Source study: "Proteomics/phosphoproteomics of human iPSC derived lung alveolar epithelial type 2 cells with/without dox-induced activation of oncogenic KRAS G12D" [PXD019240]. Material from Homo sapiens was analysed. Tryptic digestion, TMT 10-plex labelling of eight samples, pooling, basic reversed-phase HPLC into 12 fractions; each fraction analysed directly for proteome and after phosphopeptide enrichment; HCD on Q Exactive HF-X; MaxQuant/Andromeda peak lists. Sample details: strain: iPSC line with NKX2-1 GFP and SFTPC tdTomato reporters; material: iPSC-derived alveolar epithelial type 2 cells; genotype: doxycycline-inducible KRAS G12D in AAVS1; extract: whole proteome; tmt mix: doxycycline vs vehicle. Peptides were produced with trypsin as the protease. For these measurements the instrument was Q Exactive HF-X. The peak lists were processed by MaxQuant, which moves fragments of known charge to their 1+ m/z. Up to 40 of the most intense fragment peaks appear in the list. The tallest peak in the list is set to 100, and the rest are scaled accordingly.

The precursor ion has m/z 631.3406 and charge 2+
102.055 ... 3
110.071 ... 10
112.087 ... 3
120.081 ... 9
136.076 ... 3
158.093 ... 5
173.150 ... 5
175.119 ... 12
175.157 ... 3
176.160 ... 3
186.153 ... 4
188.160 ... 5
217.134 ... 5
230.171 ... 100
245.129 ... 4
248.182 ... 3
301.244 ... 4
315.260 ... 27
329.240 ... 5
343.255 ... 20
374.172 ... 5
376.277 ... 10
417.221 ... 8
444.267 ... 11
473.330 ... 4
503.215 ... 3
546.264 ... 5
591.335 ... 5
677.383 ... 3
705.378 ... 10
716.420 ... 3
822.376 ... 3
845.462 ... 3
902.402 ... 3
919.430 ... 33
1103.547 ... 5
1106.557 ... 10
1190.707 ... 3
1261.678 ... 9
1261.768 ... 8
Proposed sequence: (tmt)-IPFEEANGR (0.99)
Elemental formula: C53[13C]4H89N14[15N]O17
Monoisotopic mass: 1260.6665 Da
Precursor error: +0.1 ppm
Share of listed intensity explained: 67%
Cleavages seen: 5 of 8
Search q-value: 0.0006
Order taken from the database: F3-E4, A6-G8
Explained peaks:
immonium E: 102.06
immonium R-NH3: 112.09
immonium F: 120.08
y_1-NH3+: 158.09
y_1+: 175.12
tag ion: 230.17
a_1+: 315.26
b_1+: 343.26
internal PFE: 374.17
y_4+: 417.22
internal PFEE: 503.22
y_5+: 546.26
b_4+: 716.42
y_7+: 822.38
b_5+: 845.46
y_8-NH3+: 902.40
y_8+: 919.43
precursor+: 1261.68